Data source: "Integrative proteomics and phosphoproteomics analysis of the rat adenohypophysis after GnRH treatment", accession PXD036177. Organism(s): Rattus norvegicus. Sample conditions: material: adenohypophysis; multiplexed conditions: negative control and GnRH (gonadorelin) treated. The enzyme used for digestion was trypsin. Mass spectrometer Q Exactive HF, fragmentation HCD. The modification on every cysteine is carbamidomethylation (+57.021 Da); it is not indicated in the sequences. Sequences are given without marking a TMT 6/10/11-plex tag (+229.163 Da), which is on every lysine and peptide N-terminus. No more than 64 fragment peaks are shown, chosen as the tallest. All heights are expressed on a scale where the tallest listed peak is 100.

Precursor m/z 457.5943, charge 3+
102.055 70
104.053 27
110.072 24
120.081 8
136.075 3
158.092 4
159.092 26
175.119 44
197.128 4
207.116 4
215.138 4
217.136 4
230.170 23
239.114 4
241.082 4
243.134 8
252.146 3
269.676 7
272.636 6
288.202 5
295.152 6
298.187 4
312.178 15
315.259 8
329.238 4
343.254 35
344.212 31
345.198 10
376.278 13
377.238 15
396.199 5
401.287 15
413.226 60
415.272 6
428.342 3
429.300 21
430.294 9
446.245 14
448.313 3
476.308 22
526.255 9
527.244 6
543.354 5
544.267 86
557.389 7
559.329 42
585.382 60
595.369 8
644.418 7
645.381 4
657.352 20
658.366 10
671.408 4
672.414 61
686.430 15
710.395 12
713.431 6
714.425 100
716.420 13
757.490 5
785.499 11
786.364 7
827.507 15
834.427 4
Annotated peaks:
mz,ion
175.119,y1 +R
312.178,y2 +H
413.226,y3 +T
207.116,y3^2+
544.267,y4 +M
272.636,y4^2+
657.352,y5 +I
343.254,b1 +L
585.382,b3 +LE
714.425,b4 +E
827.507,b5 +I
158.092,y1-NH3
295.152,y2-NH3
396.199,y3-NH3
526.255,y4-H2O
527.244,y4-NH3
315.259,a1
428.342,a2
557.389,a3
686.430,a4
215.138,internal LE-CO
239.114,internal TH
243.134,internal LE
102.055,immonium E
104.053,immonium M
110.072,immonium H
230.170,intact tag
Putative peptide: LLEEIMTHR
Estimated probability: 0.99
Modified residues: only the fixed ones; Monoisotopic mass: 1369.7591 Da; Precursor error: +1.5 ppm; Bonds covered: 7 of 8; Protein: Structural maintenance of chromosomes protein 6 (Smc6, D4AB26); Position in protein: 924-932; Order not fixed by the main ion series: L2-E3